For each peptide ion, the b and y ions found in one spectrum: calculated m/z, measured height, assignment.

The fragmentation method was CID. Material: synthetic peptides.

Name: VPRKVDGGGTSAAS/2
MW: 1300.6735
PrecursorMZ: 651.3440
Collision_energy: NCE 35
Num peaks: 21
335.156 2 y4
353.230 4 b3
475.233 4 y11 2+
481.325 2 b4
484.270 15 b10 2+
527.786 12 b11 2+
550.247 2 y7
553.283 3 y12 2+
563.304 40 b12 2+
580.393 23 b5
598.823 100 b13 2+
601.810 14 y13 2+
607.268 16 y8
695.420 41 b6
722.295 4 y9
752.441 1 b7
809.463 2 b8
821.364 1 y10
866.484 5 b9
949.458 6 y11
967.532 2 b10

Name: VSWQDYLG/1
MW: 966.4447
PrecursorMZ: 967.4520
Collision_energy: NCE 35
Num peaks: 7
501.246 4 b4
595.272 3 y5
616.273 9 b5
779.336 37 b6
781.352 11 y6
868.384 2 y7
892.420 100 b7

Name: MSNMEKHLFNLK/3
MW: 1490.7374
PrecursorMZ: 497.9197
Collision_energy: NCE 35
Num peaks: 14
219.080 3 b2
374.240 2 y3
386.229 2 y6 2+
429.683 3 b7 2+
486.225 15 b8 2+
521.308 4 y4
559.760 1 b9 2+
580.318 2 y9 2+
616.781 3 b10 2+
634.392 4 y5
637.340 29 y10 2+
673.323 3 b11 2+
680.856 100 y11 2+
771.451 1 y6

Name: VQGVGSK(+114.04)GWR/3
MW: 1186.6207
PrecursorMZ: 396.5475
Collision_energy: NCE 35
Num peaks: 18
175.119 5 y1
228.134 23 b2
285.156 3 b3
330.682 9 y4 2+
361.198 5 y2
374.198 7 y5 2+
384.224 12 b4
385.711 1 b7 2+
402.709 12 y6 2+
414.222 1 b8 2+
418.220 29 y3
441.246 2 b5
452.243 7 y7 2+
480.754 100 y8 2+
507.262 1 b9 2+
528.278 2 b6
544.783 17 y9 2+
804.411 3 y6

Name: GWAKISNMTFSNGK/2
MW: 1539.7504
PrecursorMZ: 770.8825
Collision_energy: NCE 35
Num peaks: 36
244.108 8 b2
315.145 12 b3
318.177 6 y3
379.203 4 b7 2+
392.687 2 y7 2+
405.209 13 y4
443.240 13 b4
444.723 4 b8 2+
449.708 2 y8 2+
493.224 6 y9 2+
495.247 8 b9 2+
549.766 4 y10 2+
552.278 15 y5
556.324 46 b5
568.781 6 b10 2+
612.298 10 b11 2+
613.814 29 y11 2+
643.356 21 b6
649.332 48 y12 2+
653.325 17 y6
669.319 6 b12 2+
697.830 15 b13 2+
742.372 79 y13 2+
757.399 10 b7
784.366 13 y7
888.440 10 b8
898.409 21 y8
985.441 100 y9
989.487 8 b9
1098.525 69 y10
1136.556 10 b10
1223.588 4 b11
1226.620 13 y11
1297.657 6 y12
1337.631 4 b12
1394.652 6 b13

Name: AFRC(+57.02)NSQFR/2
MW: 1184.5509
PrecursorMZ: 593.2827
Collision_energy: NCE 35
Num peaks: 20
175.119 15 y1
219.113 6 b2
322.187 16 y2
368.663 6 b6 2+
375.214 26 b3
406.179 4 y6 2+
432.693 4 b7 2+
450.246 13 y3
484.230 20 y7 2+
506.227 8 b8 2+
535.245 20 b4
537.278 33 y4
557.764 26 y8 2+
649.287 25 b5
651.321 40 y5
736.320 17 b6
811.352 100 y6
864.378 64 b7
967.453 2 y7
1011.447 53 b8

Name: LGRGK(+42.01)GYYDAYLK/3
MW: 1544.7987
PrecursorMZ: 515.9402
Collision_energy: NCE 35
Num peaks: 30
192.621 4 b4 2+
260.197 3 y2
277.674 7 b5 2+
306.185 4 b6 2+
327.214 3 b3
384.235 2 b4
386.697 22 y6 2+
387.716 36 b7 2+
423.260 8 y3
468.229 11 y7 2+
469.248 21 b8 2+
494.297 27 y4
496.740 3 y8 2+
526.762 14 b9 2+
554.341 14 b5
562.280 5 b10 2+
581.793 1 y9 2+
609.324 74 y5
610.303 12 y10 2+
611.362 17 b6
643.812 8 b11 2+
688.354 4 y11 2+
700.354 3 b12 2+
716.865 43 y12 2+
772.388 100 y6
774.426 29 b7
935.451 6 y7
937.489 2 b8
992.472 12 y8
1123.553 1 b10

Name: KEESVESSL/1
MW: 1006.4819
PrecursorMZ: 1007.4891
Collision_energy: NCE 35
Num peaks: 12
306.166 8 y3
387.187 35 b3
435.209 14 y4
474.219 18 b4
534.277 2 y5
573.288 68 b5
621.309 9 y6
702.330 100 b6
750.352 7 y7
789.362 50 b7
876.395 49 b8
879.394 7 y8

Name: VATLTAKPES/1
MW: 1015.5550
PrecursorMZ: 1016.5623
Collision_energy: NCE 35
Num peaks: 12
332.145 9 y3
385.245 5 b4
460.240 32 y4
486.292 21 b5
531.277 18 y5
557.329 100 b6
632.325 18 y6
685.424 61 b7
745.409 7 y7
782.477 12 b8
846.457 18 y8
911.520 93 b9